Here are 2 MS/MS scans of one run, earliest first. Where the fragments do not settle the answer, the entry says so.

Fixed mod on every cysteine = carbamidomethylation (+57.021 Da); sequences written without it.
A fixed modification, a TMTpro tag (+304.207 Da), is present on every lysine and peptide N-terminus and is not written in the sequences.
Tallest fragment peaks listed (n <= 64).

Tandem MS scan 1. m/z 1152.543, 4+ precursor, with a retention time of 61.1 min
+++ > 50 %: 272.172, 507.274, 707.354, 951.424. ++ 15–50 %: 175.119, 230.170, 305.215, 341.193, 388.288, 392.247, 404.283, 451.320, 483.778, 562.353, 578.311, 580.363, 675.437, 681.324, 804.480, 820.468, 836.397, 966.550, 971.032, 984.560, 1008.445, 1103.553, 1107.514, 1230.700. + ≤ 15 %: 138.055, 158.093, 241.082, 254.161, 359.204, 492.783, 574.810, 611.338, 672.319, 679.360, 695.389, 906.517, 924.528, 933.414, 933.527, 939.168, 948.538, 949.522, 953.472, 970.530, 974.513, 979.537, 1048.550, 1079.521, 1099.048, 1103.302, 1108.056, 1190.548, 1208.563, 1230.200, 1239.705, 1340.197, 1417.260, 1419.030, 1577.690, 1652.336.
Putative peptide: SDAEEDGVTGS[Phospho]QDEEDSKPKAEEDEILNRS[Phospho]PR picked at isotope +2 - 65%; or SDAEEDGVTGS[Phospho]QDEEDS[Phospho]KPKAEEDEILNRSPR picked at isotope +2 - 20%; or SDAEEDGVT[Phospho]GSQDEEDSKPKAEEDEILNRS[Phospho]PR picked at isotope +2 - 5%; or SDAEEDGVTGSQDEEDS[Phospho]KPKAEEDEILNRS[Phospho]PR picked at isotope +2 - 5%
Ion assignments (first sequence): 175.119 -> y1, 272.172 -> y2, 392.247 -> b1, 507.274 -> b2, 578.311 -> b3, 707.354 -> b4, 836.397 -> b5, 951.424 -> b6, 1008.445 -> b7, 1107.514 -> b8, 1208.563 -> b9, 158.093 -> y1-NH3, 254.161 -> y2-H2O, 341.193 -> y3-H3PO4, 611.338 -> y5-H3PO4, 966.550 -> y8-H3PO4, 483.778 -> y8-H3PO4²⁺, 970.530 -> y14-H3PO4²⁺, 1230.200 -> y16-H3PO4²⁺, 933.414 -> b6-H2O, 1190.548 -> b9-H2O, 1577.690 -> b13-H3PO4, 679.360 -> a4, 1079.521 -> a8, 974.513 -> PKAEED internal, 305.215 -> cleaved tag, 971.032 -> y14-H3PO4²⁺ iso1, 1230.700 -> y16-H3PO4²⁺ iso1

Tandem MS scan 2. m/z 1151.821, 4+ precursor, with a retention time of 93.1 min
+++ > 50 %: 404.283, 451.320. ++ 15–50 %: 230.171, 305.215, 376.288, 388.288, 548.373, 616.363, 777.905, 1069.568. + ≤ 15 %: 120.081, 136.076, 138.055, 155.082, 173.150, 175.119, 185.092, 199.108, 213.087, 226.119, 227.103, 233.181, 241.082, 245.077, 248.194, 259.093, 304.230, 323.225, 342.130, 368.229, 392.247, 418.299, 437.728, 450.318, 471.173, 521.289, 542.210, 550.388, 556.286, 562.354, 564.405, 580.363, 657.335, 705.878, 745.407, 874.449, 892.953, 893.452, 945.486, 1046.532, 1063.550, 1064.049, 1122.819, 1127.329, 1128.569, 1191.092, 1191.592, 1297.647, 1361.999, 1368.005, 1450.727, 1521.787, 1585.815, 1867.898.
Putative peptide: VPDEEATTTSGAGGNKGS[Phospho]EVLETEGSGQRPTLTTFFSR picked at isotope +2 - 50%; or VPDEEATTTS[Phospho]GAGGNKGSEVLETEGSGQRPTLTTFFSR picked at isotope +2 - 15%; or VPDEEATT[Phospho]TSGAGGNKGSEVLETEGSGQRPTLTTFFSR picked at isotope +2 - 10%; or VPDEEATTT[Phospho]SGAGGNKGSEVLETEGSGQRPTLTTFFSR picked at isotope +2 - 10%
Ion assignments (first sequence): 175.119 -> y1, 556.286 -> y4, 657.335 -> y5, 1069.568 -> y9, 705.878 -> y12²⁺, 777.905 -> y14²⁺, 892.953 -> y16²⁺, 1063.550 -> y19²⁺, 404.283 -> b1, 616.363 -> b3, 745.407 -> b4, 874.449 -> b5, 945.486 -> b6, 1046.532 -> b7, 1191.092 -> y22-H3PO4²⁺, 376.288 -> a1, 185.092 -> PD-CO internal, 199.108 -> PT internal, 213.087 -> PD internal, 241.082 -> EE-H2O internal, 245.077 -> DE internal, 259.093 -> EE internal, 342.130 -> PDE internal, 471.173 -> PDEE internal, 542.210 -> PDEEA internal, 120.081 -> immonium F, 305.215 -> cleaved tag, 893.452 -> y16²⁺ iso1, 1064.049 -> y19²⁺ iso1, 1191.592 -> y22-H3PO4²⁺ iso1

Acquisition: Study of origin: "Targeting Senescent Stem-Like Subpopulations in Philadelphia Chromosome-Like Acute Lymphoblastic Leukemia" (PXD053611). The sample originates from Mus musculus. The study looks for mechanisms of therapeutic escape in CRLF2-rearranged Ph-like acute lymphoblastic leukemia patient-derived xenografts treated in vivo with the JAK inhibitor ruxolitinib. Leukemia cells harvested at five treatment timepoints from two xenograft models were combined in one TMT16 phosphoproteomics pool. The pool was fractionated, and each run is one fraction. Cells were lysed, digested, desalted and labelled with TMT16, then pooled. The pool was separated by high-pH HPLC into 40 fractions concatenated to 20. Phosphopeptides were enriched with TiO2 and analysed on a Q Exactive HF. Sample details: run type: fraction series; material: leukemia cells from xenograft; health: CRLF2-rearranged Ph-like B-cell acute lymphoblastic leukemia; treatment: ruxolitinib in vivo; extract: TiO2 phosphopeptide enrichment; mixed channels: ruxolitinib 0, 3, 7, 28, 56 days in two xenograft models; fraction: 5. The digesting enzyme was trypsin. Fragmentation: HCD; instrument: Q Exactive HF.